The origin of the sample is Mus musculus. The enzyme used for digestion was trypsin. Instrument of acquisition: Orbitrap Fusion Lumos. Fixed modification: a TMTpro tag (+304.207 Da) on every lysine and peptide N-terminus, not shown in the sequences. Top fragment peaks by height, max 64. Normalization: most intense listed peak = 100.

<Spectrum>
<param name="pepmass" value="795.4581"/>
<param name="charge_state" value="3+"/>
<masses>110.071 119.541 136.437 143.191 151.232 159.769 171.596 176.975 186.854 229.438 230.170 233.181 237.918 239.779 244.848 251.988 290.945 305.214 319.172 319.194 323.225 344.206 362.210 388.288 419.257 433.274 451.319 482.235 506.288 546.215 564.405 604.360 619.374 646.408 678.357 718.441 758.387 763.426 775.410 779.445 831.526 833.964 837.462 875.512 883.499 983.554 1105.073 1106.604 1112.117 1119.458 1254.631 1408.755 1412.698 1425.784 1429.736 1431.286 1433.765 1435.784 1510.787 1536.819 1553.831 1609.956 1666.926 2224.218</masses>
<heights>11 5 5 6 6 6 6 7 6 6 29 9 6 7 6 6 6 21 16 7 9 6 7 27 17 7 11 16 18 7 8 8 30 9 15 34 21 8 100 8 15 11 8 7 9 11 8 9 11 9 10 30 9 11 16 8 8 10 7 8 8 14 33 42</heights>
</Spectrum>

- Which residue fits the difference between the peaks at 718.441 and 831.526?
  Spacing 113.085 -> leucine or isoleucine (L/I), residue mass 113.084.

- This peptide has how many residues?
  It has 15 residues.

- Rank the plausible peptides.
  {"NSLVLQW[Dioxidation]KPPVYSGR": 0.90}

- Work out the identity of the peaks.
  775.410 is y7, 718.441 is b4, 1666.926 is y11, 619.374 is b3, 1408.755 is y9-NH3, 305.214 is intact tag, 758.387 is y7-NH3, 506.288 is b2, 419.257 is b1, 482.235 is y4, 319.172 is y3, 831.526 is b5, 678.357 is y6, 1609.956 is b8, 1425.784 is y9, 833.964 is y11++, 983.554 is y14++, 883.499 is y12++, 1553.831 is y10, 604.360 is y8++, 1536.819 is y10-NH3

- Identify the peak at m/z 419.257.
  m/z: 419.257 | Ion: b1 | Description: the first residue (N), charge 1+

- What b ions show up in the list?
  b1, b2, b3, b4, b5 and b8.

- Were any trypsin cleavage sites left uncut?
  No.

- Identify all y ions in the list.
  y3, y4, y6, y7, y8, y9, y10, y11, y12 and y14.